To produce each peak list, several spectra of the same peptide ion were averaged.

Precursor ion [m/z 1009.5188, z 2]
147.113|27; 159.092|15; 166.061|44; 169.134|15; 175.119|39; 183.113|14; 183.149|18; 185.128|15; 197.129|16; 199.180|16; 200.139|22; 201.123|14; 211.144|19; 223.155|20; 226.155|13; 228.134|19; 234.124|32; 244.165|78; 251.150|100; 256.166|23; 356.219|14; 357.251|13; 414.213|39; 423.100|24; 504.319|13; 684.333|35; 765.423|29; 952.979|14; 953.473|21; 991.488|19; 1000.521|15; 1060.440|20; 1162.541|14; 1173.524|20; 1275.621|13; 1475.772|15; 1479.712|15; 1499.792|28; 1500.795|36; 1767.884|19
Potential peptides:
#1 IHYEGMDDVILLDFLPK: 0.99
Modifications: none
Molecular formula: C94H144N20O27S
Explained intensity: 48%
Cleavages seen: 10 of 16
Protein: (S)-ureidoglycine aminohydrolase (allE, P75713)
Taxon: Escherichia coli
Fragment matches: {"y(1) +K": 147.113, "y(2) +P": 244.165, "y(3) +L": 357.251, "y(4) +F": 504.319, "y(13)": 1475.772, "y(15) +YE": 1767.884, "y(16)²⁺ +H": 952.979, "b(2) +IH": 251.150, "b(3) +Y": 414.213, "b(9)": 1060.440, "b(10) +I": 1173.524, "y(2)-H2O": 226.155, "a(2)": 223.155, "prec-H2O²⁺": 1000.521, "int. LP-CO": 183.149, "int. LP": 211.144, "y(16)²⁺ M+1": 953.473}

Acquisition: The sample comes from Escherichia coli. These are HCD spectra.